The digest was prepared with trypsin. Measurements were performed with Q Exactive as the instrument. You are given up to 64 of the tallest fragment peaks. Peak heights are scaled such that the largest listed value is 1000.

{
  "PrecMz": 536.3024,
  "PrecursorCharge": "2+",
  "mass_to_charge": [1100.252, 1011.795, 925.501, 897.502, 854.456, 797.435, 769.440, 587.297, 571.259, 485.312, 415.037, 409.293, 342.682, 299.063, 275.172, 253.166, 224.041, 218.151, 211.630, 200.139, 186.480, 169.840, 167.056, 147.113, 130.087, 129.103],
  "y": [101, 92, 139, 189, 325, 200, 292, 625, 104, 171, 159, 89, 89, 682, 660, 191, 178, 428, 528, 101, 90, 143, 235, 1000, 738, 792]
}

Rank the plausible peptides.
LREGMPIGAK
ID confidence: firm, 99%

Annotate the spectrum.
mz,ion
129.103,y1-H2O
130.087,y1-NH3
147.113,y1
200.139,y2-H2O
218.151,y2
253.166,b2-NH3
275.172,y3
342.682,b6++
485.312,y5
587.297,b5
769.440,a7
797.435,b7
854.456,b8
897.502,a9
925.501,b9

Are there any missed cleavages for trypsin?
Missed cleavages: 1; C-terminal to R2.

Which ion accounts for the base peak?
m/z 147.113, ion y1, the last residue (K), charge 1+.

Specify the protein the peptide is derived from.
Large ribosomal subunit protein uL5 (rplE, P12877), residues 79 to 88.

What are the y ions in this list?
y1, y2, y3 and y5.